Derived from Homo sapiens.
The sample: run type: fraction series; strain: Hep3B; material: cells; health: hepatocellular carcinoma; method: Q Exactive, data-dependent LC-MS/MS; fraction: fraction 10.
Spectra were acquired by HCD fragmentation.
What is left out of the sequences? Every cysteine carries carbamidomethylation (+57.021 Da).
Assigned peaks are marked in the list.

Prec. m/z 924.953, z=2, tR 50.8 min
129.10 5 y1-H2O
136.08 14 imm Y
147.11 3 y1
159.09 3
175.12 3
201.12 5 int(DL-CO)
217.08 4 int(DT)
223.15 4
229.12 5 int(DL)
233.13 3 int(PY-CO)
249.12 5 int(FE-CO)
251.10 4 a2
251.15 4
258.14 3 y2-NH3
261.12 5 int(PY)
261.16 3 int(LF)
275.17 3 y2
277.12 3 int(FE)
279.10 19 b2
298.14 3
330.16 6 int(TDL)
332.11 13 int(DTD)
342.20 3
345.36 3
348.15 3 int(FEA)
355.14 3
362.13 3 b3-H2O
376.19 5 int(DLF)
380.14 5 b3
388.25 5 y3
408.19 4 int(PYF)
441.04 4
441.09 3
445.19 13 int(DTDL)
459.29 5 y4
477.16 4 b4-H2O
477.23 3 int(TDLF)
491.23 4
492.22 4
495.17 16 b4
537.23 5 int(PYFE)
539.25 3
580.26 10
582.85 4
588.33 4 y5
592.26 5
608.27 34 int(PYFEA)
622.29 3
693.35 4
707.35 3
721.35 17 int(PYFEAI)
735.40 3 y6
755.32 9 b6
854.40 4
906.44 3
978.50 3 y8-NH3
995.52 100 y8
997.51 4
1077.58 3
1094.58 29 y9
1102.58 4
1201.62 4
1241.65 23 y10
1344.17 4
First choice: YDTDLFVPYFEAIQK (secure)
PTMs: none; Chemical formula: C89H125N17O26; Explained intensity: 80%; Bond coverage: 12 of 14; Protein: Alanine--tRNA ligase, cytoplasmic (AARS1, P49588); Taxon: Homo sapiens; Order taken from the database: Y1-D2, P8-Y9